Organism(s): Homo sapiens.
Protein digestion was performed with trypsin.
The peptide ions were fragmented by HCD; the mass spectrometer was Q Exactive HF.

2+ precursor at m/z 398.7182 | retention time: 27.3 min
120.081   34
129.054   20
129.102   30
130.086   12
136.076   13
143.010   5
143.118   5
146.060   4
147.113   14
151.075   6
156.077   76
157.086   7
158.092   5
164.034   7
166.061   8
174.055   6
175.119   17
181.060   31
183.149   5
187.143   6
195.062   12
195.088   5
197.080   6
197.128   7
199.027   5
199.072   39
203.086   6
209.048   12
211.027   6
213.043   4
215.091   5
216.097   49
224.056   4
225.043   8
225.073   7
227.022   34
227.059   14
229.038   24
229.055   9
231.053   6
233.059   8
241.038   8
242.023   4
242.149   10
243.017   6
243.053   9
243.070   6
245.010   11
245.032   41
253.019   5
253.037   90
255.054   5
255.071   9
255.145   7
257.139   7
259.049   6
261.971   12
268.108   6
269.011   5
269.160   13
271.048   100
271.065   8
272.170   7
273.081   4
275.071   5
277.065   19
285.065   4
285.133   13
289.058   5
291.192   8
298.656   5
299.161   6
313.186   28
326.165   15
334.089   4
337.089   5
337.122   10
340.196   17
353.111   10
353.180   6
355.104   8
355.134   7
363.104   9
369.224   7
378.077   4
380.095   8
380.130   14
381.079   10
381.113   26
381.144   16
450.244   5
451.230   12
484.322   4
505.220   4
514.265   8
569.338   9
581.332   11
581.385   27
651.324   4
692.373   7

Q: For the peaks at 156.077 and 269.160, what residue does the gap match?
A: The spacing of 113.083 matches leucine or isoleucine (L/I), whose residue mass is 113.084.

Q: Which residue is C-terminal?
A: H, that is, histidine.

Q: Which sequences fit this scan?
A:
1. SQLQALH | 90%

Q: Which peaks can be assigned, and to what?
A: 156.08 = y1, 199.07 = b2-NH3, 216.10 = b2, 269.16 = y2, 340.20 = y3, 450.24 = y4-H2O, 451.23 = y4-NH3, 692.37 = y6-NH3

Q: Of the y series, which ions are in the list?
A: y1, y2 and y3.

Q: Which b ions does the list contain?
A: b2.

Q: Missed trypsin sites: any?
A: The peptide contains none.